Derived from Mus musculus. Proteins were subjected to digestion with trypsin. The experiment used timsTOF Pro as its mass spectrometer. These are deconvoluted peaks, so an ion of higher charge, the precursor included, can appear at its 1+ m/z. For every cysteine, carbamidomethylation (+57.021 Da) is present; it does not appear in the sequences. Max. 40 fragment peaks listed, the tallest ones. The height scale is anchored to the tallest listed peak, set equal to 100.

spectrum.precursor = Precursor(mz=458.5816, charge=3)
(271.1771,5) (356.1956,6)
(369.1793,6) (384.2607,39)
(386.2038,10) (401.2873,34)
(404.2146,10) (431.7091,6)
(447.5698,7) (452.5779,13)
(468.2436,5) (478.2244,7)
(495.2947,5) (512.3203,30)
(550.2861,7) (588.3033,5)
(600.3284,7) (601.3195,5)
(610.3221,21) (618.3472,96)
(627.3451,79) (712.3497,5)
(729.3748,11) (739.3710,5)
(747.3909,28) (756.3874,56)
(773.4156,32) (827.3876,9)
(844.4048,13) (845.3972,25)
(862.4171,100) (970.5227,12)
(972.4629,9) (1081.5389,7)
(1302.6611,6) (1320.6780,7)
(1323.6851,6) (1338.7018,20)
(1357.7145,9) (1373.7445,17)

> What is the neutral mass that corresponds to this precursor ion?
M = (m/z − 1.00728) × 3 = 1372.723 Da.

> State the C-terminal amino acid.
Lysine (K).

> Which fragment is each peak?
404.2146 y_3 +EQK
618.3472 y_4 +K(hib)
747.3909 y_5 +E
862.4171 y_6 +D
431.7091 y_6++
271.1771 b_3 +KAA
384.2607 b_4 +L
512.3203 b_5 +Q
627.3451 b_6 +D
756.3874 b_7 +E
970.5227 b_8 +K(hib)
550.2861 b_9++ +E
386.2038 y_3-H2O
601.3195 y_4-NH3
729.3748 y_5-H2O
844.4048 y_6-H2O
845.3972 y_6-NH3
972.4629 y_7-H2O
495.2947 b_5-NH3
610.3221 b_6-NH3
452.5779 prec-H2O+++

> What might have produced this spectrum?
KAALQDEK(hib)EQK (90%)

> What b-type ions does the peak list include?
b3, b4, b5, b6, b7, b8 and b9.